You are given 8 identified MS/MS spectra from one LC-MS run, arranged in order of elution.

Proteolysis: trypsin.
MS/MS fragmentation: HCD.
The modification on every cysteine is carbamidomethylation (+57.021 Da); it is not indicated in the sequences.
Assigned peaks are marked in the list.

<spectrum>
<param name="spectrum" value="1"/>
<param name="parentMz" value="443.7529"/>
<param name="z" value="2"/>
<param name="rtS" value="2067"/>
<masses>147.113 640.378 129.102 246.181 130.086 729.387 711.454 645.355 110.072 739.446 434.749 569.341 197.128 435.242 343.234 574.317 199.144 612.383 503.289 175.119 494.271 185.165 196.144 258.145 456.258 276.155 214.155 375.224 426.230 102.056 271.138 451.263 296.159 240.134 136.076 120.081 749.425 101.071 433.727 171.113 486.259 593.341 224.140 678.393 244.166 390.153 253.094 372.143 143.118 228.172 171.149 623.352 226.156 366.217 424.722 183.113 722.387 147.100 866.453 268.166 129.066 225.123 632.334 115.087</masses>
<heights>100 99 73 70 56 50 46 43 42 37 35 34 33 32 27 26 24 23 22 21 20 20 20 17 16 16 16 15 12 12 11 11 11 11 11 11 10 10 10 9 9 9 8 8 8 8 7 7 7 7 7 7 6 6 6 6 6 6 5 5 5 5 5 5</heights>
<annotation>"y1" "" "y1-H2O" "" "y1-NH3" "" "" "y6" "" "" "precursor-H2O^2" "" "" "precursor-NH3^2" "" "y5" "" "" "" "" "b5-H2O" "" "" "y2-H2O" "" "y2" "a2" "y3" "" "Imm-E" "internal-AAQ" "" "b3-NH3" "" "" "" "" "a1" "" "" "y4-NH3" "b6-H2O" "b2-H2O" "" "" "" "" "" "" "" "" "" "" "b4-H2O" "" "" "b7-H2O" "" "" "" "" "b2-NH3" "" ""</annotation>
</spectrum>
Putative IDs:
  QLAAQVEK, very strong, 99%
Elemental formula: C38H67N11O13 | Backbone bonds with an ion: 5 of 7 | Precursor neutral mass: 885.491 Da

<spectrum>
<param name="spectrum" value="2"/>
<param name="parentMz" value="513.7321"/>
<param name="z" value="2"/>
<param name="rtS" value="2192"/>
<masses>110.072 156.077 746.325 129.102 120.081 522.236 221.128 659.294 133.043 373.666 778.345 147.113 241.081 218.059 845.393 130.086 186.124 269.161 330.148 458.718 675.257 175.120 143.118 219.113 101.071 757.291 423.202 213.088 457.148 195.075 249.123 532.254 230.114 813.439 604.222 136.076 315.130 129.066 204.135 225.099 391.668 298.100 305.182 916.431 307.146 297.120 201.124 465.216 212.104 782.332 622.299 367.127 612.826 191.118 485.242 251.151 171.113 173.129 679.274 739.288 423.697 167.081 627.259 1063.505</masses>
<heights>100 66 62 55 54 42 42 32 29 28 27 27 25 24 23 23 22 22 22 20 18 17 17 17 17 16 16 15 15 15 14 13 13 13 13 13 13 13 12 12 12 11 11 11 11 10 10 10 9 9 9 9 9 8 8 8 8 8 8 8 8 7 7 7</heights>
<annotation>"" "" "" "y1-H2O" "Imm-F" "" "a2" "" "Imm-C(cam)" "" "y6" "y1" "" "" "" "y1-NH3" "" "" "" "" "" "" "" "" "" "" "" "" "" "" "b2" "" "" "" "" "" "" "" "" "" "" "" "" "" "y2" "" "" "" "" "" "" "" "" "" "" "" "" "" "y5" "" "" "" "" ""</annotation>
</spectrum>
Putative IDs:
  TFVENECK, strong, 95%
Elemental formula: C43H67N11O16S | Backbone bonds with an ion: 4 of 7 | Precursor neutral mass: 1025.450 Da
Likely interfering peptide: QEGCFAVSHGCTGK/3 at m/z 513.22, with 204.135 is y2, 305.182 is y3, 315.130 is b3, 465.216 is y4, 522.236 is y5, 659.294 is y6, 746.325 is y7, 845.393 is y8, 916.431 is y9, 1063.505 is y10

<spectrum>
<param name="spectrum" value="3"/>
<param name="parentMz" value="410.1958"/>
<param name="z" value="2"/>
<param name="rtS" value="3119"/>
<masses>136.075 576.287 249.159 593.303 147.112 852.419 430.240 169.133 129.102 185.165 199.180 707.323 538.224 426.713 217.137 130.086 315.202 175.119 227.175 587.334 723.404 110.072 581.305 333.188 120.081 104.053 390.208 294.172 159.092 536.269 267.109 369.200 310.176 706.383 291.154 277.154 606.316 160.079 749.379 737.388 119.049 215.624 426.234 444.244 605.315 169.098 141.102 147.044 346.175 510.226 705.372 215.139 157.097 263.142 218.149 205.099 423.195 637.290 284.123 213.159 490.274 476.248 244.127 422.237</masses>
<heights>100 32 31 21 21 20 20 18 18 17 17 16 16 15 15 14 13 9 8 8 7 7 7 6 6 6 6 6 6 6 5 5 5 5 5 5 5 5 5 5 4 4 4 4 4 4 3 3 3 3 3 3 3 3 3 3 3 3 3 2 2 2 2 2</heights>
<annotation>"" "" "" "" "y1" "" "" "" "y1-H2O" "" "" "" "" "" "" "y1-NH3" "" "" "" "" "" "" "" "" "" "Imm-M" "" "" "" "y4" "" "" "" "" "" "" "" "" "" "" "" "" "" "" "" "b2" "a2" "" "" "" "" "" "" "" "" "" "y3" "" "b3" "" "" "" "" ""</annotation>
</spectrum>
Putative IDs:
  PADIM(+15.99)EK, strong, 90%
Elemental formula: C34H58N8O13S | Backbone bonds with an ion: 4 of 6 | Precursor neutral mass: 818.377 Da

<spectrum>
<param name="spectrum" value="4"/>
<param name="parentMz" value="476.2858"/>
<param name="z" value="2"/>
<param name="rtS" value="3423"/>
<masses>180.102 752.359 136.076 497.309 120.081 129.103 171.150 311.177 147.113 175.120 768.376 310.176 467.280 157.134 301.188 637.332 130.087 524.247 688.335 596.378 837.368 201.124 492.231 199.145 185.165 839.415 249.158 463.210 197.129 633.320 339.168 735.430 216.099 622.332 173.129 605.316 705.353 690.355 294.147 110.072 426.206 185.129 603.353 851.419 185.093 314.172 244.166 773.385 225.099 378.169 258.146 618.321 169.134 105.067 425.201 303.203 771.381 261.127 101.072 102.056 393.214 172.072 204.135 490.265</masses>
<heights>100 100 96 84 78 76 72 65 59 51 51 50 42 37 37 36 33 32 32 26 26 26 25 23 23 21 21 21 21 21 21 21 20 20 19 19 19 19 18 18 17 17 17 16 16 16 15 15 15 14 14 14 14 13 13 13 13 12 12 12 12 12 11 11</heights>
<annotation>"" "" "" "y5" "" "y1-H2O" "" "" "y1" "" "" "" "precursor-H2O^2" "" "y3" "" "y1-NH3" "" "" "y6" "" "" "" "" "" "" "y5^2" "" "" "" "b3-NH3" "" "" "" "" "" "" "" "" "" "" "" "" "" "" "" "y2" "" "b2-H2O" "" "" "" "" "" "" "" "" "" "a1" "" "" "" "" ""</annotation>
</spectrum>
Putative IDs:
  QNIVPVGPK, very strong, 99%
Elemental formula: C43H74N12O12 | Backbone bonds with an ion: 5 of 8 | Precursor neutral mass: 950.557 Da
Likely interfering peptide: LAYLTDEK/2 at m/z 476.75, with 185.129 is b2, 492.231 is y4, 605.316 is y5, 768.376 is y6, 839.415 is y7

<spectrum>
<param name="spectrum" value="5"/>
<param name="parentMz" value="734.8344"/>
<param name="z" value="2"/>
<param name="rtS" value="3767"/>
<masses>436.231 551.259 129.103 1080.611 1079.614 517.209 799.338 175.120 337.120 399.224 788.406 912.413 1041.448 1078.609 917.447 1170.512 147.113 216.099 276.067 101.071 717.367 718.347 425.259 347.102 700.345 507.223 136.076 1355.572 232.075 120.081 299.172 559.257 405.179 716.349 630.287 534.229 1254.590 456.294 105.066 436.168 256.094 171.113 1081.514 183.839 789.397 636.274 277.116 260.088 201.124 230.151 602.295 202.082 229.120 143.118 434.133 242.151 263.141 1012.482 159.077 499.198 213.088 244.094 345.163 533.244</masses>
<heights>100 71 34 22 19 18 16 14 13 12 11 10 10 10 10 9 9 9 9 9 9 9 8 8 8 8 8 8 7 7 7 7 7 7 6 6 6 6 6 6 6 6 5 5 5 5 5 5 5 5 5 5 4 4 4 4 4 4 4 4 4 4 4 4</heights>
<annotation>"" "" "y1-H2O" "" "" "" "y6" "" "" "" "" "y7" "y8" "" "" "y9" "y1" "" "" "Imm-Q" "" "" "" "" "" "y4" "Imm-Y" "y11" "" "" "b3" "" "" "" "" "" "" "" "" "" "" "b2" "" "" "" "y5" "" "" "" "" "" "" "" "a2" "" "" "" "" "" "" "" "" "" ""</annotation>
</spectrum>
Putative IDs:
  IGQEELYEACEK, strong, 90%
Elemental formula: C62H97N15O24S | Backbone bonds with an ion: 9 of 11 | Precursor neutral mass: 1467.654 Da

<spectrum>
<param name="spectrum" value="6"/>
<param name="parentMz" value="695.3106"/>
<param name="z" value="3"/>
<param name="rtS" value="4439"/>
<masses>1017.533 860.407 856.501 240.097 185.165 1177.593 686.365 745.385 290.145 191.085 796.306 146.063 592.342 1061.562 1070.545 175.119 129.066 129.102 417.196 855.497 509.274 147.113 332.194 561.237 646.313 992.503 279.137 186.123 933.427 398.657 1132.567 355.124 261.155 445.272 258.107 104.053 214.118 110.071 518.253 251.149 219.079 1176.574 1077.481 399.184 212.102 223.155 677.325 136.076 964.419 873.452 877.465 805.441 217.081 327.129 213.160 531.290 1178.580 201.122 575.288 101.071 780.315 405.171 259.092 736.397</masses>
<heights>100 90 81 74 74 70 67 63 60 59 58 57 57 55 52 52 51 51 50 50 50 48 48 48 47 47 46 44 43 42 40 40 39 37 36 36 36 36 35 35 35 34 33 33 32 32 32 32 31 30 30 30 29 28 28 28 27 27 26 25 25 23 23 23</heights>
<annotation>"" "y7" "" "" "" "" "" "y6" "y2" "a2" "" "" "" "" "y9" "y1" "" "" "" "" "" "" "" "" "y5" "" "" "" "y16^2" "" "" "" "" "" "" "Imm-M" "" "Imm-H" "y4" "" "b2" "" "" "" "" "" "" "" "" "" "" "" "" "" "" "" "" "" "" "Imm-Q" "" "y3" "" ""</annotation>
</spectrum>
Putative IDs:
  MSPGCHTQDPLDVQLDDR, very strong, 99%
Elemental formula: C84H134N26O32S2 | Backbone bonds with an ion: 9 of 17 | Precursor neutral mass: 2082.910 Da
Likely interfering peptide: EQDPDNVFLANK/2 at m/z 695.33, with 147.113 is y1, 258.107 is b2, 261.155 is y2, 332.194 is y3, 445.272 is y4, 592.342 is y5, 1017.533 is y9, 1132.567 is y10

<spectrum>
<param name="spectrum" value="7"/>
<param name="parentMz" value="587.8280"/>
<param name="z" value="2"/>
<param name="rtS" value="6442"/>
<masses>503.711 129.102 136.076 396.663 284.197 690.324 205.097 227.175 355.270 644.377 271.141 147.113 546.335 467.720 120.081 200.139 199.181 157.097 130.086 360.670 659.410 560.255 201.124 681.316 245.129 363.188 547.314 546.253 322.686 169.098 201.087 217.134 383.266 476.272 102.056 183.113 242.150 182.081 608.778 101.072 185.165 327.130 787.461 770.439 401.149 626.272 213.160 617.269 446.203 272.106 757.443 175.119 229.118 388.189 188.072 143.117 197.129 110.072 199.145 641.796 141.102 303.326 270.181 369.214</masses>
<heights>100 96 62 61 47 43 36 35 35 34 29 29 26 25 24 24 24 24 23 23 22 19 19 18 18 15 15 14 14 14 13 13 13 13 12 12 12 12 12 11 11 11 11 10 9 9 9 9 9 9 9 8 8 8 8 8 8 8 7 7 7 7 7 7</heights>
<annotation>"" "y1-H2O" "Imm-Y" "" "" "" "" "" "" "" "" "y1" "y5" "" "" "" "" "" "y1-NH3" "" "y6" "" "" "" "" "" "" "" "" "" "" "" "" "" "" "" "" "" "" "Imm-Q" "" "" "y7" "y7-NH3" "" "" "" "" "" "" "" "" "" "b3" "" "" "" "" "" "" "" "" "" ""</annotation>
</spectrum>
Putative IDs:
  (-17.03)-QYLQISQAIK, strong, 90%
Elemental formula: C54H87N13O16 | Backbone bonds with an ion: 4 of 9 | Precursor neutral mass: 1173.641 Da

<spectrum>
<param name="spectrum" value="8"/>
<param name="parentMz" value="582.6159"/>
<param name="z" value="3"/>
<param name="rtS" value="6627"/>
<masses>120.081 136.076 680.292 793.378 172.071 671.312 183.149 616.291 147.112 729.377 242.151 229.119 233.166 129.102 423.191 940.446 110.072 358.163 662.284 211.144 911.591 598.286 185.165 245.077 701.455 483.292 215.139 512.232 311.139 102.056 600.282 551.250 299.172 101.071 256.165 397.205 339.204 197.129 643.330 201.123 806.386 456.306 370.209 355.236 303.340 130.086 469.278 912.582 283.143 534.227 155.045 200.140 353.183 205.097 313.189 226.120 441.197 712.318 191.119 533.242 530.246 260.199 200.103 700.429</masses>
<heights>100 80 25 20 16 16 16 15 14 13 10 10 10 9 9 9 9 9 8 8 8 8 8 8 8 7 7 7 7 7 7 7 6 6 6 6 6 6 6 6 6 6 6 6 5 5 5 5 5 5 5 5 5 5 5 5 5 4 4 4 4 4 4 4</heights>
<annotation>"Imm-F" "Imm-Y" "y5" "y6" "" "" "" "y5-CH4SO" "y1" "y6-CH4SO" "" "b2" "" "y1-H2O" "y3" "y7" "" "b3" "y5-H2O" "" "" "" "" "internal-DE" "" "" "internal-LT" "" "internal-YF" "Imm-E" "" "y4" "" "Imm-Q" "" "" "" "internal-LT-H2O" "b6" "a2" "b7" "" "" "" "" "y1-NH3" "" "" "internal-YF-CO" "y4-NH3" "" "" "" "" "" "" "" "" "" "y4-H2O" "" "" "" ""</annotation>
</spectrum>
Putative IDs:
  LDELTAYFIEQM(+15.99)EK, very strong, 99%
Elemental formula: C78H120N16O27S | Backbone bonds with an ion: 9 of 13 | Precursor neutral mass: 1744.826 Da